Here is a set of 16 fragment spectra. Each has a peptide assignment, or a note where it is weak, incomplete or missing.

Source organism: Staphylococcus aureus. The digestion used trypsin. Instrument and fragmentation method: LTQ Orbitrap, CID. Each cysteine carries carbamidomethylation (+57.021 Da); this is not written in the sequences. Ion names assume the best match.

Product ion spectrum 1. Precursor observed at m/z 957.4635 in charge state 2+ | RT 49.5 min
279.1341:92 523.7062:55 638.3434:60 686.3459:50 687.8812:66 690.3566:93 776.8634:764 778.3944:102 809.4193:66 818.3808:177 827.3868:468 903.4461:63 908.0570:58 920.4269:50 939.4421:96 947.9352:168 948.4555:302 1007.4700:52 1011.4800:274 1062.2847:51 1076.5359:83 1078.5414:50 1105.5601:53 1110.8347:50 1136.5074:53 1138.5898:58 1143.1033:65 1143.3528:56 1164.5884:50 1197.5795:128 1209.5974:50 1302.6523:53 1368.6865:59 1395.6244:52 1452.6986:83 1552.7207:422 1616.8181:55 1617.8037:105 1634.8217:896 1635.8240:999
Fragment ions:
m/z 1011.4800: y9
m/z 1197.5795: y11 +SV
m/z 1552.7207: y14 +PEE
m/z 776.8634: y14^2+
m/z 827.3868: y15^2+ +T
m/z 903.4461: b8
m/z 1395.6244: b12
m/z 818.3808: y15-H2O^2+
m/z 948.4555: p-H2O^2+
Hits:
1. FLTPEESVYEAEALMGK: good, 90%
PTMs: none
Backbone bonds with an ion: 5 of 16
Measured neutral mass: 1912.912 Da

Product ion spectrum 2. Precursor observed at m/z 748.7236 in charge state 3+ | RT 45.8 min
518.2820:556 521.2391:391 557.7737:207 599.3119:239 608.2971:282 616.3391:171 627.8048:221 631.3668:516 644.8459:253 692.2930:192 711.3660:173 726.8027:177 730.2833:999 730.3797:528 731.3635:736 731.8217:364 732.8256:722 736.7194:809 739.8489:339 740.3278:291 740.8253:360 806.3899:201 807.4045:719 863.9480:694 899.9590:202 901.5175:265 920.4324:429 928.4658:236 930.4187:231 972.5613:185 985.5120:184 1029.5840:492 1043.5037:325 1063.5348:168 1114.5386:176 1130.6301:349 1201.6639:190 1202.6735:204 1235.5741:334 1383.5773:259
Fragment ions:
m/z 518.2820: y4
m/z 631.3668: y5 +I
m/z 972.5613: y8 +DLL
m/z 1029.5840: y9 +G
m/z 1130.6301: y10 +T
m/z 1201.6639: y11 +A
m/z 930.4187: b9
m/z 1043.5037: b10 +I
m/z 1114.5386: b11 +A
m/z 899.9590: y17-H2O^2+
m/z 1202.6735: y11 M+1
Hits:
1. QVTVNN[Deamidated]GDTIATGDLLIEIEK: fair, 75%
2. QVTVN[Deamidated]NGDTIATGDLLIEIEK: speculative, 15%
3. other: speculative, 10%
Measured neutral mass: 2243.149 Da

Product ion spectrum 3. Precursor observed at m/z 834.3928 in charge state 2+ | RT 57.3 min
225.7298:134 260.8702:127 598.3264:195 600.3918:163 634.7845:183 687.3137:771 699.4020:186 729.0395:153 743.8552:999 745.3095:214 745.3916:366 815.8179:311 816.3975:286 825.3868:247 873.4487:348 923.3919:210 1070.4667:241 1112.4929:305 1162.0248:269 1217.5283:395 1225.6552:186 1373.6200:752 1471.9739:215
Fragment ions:
m/z 598.3264: y5
m/z 745.3916: y6 +F
m/z 873.4487: y7 +Q
m/z 923.3919: b8
m/z 1070.4667: b9 +F
m/z 1217.5283: b10 +F
m/z 1373.6200: b12 +GV
m/z 825.3868: p-H2O^2+
Hits:
1. AM[Oxidation]LNEGYQFFGVLY: good, 90%
PTMs: oxidation on M2
Backbone bonds with an ion: 5 of 13
Measured neutral mass: 1666.771 Da

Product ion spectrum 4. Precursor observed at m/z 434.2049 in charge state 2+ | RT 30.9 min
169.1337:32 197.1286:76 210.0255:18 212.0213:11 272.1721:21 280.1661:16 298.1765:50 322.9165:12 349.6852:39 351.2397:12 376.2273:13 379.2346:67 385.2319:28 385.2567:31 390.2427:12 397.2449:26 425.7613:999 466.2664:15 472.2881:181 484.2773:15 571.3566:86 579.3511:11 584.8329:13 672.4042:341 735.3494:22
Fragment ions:
m/z 735.3494: b7
Hits:
1. AAQMYGIN: tentative, 55%
2. other: tentative, 45%
Measured neutral mass: 866.395 Da

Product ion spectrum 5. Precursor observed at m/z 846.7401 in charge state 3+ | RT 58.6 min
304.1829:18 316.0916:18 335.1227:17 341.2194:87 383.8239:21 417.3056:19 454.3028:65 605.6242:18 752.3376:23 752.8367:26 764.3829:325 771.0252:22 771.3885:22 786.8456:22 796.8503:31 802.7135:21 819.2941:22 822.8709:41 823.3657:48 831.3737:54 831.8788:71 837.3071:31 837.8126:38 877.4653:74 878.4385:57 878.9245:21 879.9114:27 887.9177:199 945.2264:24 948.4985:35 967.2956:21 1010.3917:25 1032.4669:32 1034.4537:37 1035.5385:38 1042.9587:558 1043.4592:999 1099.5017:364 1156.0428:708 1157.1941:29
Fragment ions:
m/z 764.3829: y6
m/z 877.4653: y7 +I
m/z 948.4985: y8 +A
m/z 1035.5385: y9 +S
m/z 1042.9587: y17^2+
m/z 1099.5017: y18^2+ +L
m/z 1156.0428: y19^2+ +L
m/z 341.2194: b3 +NIL
m/z 454.3028: b4 +L
m/z 1034.4537: y17-NH3^2+
m/z 1043.4592: y17^2+ M+1
Hits:
1. NILLPYDFENDFSAIPDYLEK with a sodium ion in place of a proton (+21.982 Da) (unlocalised): tentative, 40%
2. other: tentative, 60%
Measured neutral mass: 2537.198 Da

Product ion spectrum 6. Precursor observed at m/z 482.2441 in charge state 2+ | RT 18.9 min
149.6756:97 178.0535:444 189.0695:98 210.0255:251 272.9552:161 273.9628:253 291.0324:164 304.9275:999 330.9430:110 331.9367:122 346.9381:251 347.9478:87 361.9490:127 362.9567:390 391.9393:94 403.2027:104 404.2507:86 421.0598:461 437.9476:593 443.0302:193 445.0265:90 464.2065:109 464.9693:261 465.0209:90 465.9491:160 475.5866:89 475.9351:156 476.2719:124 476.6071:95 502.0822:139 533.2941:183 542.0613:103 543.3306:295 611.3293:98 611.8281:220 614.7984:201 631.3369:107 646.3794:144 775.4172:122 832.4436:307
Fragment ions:
m/z 404.2507: y4
m/z 533.2941: y5 +E
m/z 646.3794: y6 +I
m/z 775.4172: y7 +E
m/z 832.4436: y8 +G
m/z 189.0695: b2 +MG
Hits:
1. MGEIEVTGK: good, 90%
PTMs: none
Backbone bonds with an ion: 5 of 8
Measured neutral mass: 962.474 Da

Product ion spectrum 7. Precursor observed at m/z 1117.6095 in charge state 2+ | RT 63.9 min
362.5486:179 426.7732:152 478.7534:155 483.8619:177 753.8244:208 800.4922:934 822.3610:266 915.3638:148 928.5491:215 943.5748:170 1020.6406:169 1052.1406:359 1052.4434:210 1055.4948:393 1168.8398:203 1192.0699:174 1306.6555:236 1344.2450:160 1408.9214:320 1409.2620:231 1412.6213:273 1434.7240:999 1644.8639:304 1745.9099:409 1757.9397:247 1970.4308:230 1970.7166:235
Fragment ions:
m/z 800.4922: y7
m/z 928.5491: y8 +Q
m/z 1757.9397: y16
m/z 1306.6555: b12
m/z 1434.7240: b13 +Q
m/z 1644.8639: b15 +PI
m/z 1745.9099: b16 +T
Hits:
1. TLVYPGFATDLQQPITPLLF: good, 90%
PTMs: none
Backbone bonds with an ion: 5 of 19
Measured neutral mass: 2233.204 Da

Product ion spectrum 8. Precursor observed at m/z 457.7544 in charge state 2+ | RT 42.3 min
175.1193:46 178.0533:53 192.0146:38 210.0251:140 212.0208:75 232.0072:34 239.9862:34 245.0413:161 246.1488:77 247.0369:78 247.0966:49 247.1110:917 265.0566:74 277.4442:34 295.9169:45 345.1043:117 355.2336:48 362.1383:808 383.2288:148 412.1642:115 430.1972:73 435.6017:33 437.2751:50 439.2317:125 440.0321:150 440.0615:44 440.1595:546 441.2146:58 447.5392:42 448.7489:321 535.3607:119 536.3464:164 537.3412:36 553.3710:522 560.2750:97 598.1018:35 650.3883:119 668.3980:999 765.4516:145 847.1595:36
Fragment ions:
m/z 247.1110: y2 +PM
m/z 362.1383: y3 +D
m/z 560.2750: y5 +VV
m/z 355.2336: b3 +QII
m/z 553.3710: b5 +VV
m/z 668.3980: b6 +D
m/z 765.4516: b7 +P
m/z 437.2751: b4-NH3
m/z 535.3607: b5-H2O
m/z 536.3464: b5-NH3
m/z 650.3883: b6-H2O
m/z 448.7489: p-H2O^2+
Hits:
1. QIIVVDPM: good, 95%
PTMs: none
Backbone bonds with an ion: 4 of 7
Measured neutral mass: 913.494 Da

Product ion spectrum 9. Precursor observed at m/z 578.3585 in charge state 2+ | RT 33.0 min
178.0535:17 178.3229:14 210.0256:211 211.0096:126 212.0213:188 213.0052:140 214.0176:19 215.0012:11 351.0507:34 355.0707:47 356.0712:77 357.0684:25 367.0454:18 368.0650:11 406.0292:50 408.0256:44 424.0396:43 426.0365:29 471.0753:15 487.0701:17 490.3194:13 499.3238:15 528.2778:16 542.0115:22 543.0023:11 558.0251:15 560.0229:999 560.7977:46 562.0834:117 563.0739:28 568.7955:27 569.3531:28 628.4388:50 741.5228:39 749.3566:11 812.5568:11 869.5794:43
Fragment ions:
m/z 628.4388: y6
m/z 741.5228: y7 +I
m/z 812.5568: y8 +A
m/z 869.5794: y9 +G
m/z 499.3238: y10^2+ +Q
m/z 528.2778: b6
m/z 569.3531: p-H2O^2+
Hits:
1. TGQGAIGLVVLK: good, 90%
PTMs: none
Backbone bonds with an ion: 5 of 11
Measured neutral mass: 1154.702 Da

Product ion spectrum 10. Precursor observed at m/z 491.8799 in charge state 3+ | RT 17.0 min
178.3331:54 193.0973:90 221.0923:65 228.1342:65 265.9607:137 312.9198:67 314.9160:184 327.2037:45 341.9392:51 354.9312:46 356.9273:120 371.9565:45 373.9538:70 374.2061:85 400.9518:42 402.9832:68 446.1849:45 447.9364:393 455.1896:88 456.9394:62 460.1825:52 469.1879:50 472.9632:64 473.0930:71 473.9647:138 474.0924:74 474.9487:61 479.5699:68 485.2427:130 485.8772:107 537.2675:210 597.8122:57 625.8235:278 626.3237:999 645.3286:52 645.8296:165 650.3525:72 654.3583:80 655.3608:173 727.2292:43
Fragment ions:
m/z 537.2675: y4
m/z 650.3525: y5 +L
m/z 374.2061: y6^2+ +P
m/z 727.2292: b6
m/z 469.1879: b8^2+ +PL
m/z 460.1825: b8-H2O^2+
m/z 485.8772: p-H2O^3+
Hits:
1. CPHCDGPLFENK: fair, 65%
2. other: speculative, 35%
Measured neutral mass: 1472.618 Da

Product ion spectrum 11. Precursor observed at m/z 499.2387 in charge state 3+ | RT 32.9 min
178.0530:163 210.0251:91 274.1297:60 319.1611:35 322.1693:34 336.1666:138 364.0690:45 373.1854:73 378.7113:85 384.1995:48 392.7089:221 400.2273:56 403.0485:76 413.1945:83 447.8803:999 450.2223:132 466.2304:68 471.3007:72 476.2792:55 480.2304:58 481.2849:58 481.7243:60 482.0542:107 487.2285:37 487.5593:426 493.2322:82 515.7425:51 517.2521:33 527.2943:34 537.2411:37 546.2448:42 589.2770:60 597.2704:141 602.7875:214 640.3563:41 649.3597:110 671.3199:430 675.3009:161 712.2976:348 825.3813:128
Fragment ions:
m/z 319.1611: y3 +GDK
m/z 466.2304: y4 +F
m/z 597.2704: y5 +M
m/z 712.2976: y6 +D
m/z 825.3813: y7 +L
m/z 413.1945: y7^2+
m/z 481.7243: y8^2+ +H
m/z 546.2448: y9^2+ +E
m/z 602.7875: y10^2+ +L
m/z 447.8803: y11^3+ +H
m/z 480.2304: y12^3+ +P
m/z 671.3199: b6
m/z 336.1666: b6^2+
m/z 392.7089: b7^2+ +L
m/z 450.2223: b8^2+ +D
m/z 515.7425: b9^2+ +M
m/z 589.2770: b10^2+ +F
m/z 675.3009: b12^2+ +GD
m/z 537.2411: y9-H2O^2+
m/z 274.1297: b3-H2O
m/z 493.2322: p-H2O^3+
m/z 517.2521: int HLEH
Hits:
1. GPHLEHLDMFGDK: firm, 99%
PTMs: none
Backbone bonds with an ion: 11 of 12
Measured neutral mass: 1494.694 Da

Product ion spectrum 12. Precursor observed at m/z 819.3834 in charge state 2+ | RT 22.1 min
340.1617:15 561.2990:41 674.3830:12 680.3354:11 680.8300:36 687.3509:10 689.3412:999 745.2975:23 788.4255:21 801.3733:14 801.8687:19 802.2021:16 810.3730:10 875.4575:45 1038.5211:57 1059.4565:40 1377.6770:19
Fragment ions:
m/z 561.2990: y5
m/z 674.3830: y6 +L
m/z 788.4255: y7 +N
m/z 875.4575: y8 +S
m/z 1038.5211: y9 +Y
m/z 1377.6770: y13
m/z 689.3412: y13^2+
m/z 680.3354: y13-H2O^2+
m/z 680.8300: y13-NH3^2+
m/z 745.2975: b7-H2O
m/z 1059.4565: b10-H2O
m/z 810.3730: p-H2O^2+
m/z 340.1617: int PGGQ
Hits:
1. EMPGGQYSNLSQQAK: good, 90%
PTMs: none
Backbone bonds with an ion: 6 of 14
Measured neutral mass: 1636.752 Da

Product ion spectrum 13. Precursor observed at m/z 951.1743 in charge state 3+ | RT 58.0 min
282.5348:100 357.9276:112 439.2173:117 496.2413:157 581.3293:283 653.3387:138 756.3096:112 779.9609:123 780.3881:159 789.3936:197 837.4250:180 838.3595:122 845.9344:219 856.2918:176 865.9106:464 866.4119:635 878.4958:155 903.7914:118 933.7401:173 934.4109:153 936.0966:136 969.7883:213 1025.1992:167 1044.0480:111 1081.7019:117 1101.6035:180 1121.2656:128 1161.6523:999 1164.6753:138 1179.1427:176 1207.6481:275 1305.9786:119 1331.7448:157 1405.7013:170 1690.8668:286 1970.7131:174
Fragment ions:
m/z 439.2173: y3 +YEK
m/z 496.2413: y4 +G
m/z 878.4958: y8
m/z 1161.6523: y11 +PSV
m/z 581.3293: y11^2+
m/z 1331.7448: y13 +GI
m/z 1690.8668: b18
Hits:
1. TIISGGGSDGSIINTFGIPSVILGVGYEK: tentative, 60%
2. other: tentative, 40%
Measured neutral mass: 2850.501 Da

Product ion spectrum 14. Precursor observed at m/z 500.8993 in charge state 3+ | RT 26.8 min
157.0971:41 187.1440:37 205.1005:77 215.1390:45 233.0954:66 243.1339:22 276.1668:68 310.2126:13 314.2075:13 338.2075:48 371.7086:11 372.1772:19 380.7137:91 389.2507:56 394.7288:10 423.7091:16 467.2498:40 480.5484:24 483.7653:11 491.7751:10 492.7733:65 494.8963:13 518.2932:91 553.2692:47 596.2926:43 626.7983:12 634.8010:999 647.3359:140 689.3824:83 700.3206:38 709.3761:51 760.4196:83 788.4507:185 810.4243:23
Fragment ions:
m/z 553.2692: y9^2+
m/z 634.8010: y10^2+ +Y
m/z 700.3206: y11^2+ +M
m/z 233.0954: b2 +TM
m/z 205.1005: a2
m/z 494.8963: p-H2O^3+
Hits:
1. TMYFDHYAEVPK: tentative, 45%
2. other: tentative, 55%
Measured neutral mass: 1499.676 Da

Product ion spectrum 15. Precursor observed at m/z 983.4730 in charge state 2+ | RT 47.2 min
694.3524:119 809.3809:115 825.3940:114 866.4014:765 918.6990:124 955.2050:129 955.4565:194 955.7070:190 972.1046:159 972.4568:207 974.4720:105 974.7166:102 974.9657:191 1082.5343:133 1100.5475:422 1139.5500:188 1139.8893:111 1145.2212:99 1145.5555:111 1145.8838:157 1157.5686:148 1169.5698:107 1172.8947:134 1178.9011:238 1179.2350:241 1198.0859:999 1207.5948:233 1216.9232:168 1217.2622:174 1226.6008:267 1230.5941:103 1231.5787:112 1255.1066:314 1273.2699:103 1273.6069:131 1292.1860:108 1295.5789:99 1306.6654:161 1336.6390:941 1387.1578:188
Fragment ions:
m/z 694.3524: y5
m/z 809.3809: y6 +D
m/z 866.4014: y7 +G
m/z 1207.5948: y10 +DLL
m/z 1306.6654: y11 +V
m/z 1100.5475: b10
m/z 1157.5686: b11 +G
m/z 1082.5343: b10-H2O
m/z 1139.5500: b11-H2O
m/z 974.4720: p-H2O^2+
m/z 974.9657: p-NH3^2+
Hits:
1. SSDQEIVDLLGDNEYLR: fair, 75%
2. other: speculative, 25%
Measured neutral mass: 1964.931 Da

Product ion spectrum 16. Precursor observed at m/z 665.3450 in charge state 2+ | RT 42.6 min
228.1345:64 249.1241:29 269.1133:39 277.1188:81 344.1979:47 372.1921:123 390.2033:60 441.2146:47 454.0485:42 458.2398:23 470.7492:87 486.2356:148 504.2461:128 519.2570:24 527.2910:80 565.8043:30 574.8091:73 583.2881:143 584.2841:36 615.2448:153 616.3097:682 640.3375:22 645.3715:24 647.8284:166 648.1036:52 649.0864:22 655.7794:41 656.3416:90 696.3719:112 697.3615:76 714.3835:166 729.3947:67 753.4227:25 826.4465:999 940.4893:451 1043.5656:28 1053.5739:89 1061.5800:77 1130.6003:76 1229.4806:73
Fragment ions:
m/z 269.1133: y2 +SY
m/z 519.2570: y4 +HI
m/z 616.3097: y5 +P
m/z 729.3947: y6 +L
m/z 826.4465: y7 +P
m/z 940.4893: y8 +N
m/z 470.7492: y8^2+
m/z 1053.5739: y9 +I
m/z 527.2910: y9^2+
m/z 277.1188: b2 +EF
m/z 390.2033: b3 +I
m/z 504.2461: b4 +N
m/z 714.3835: b6 +PL
m/z 1061.5800: b9 +PHI
m/z 574.8091: b10^2+ +S
m/z 372.1921: b3-H2O
m/z 486.2356: b4-H2O
m/z 583.2881: b5-H2O
m/z 696.3719: b6-H2O
m/z 697.3615: b6-NH3
m/z 1043.5656: b9-H2O
m/z 1130.6003: b10-H2O
m/z 565.8043: b10-H2O^2+
m/z 249.1241: a2
m/z 656.3416: p-H2O^2+
m/z 228.1345: int IN
m/z 645.3715: int PLPHIS
Hits:
1. EFINPLPHISY: firm, 99%
PTMs: none
Backbone bonds with an ion: 8 of 10
Measured neutral mass: 1328.675 Da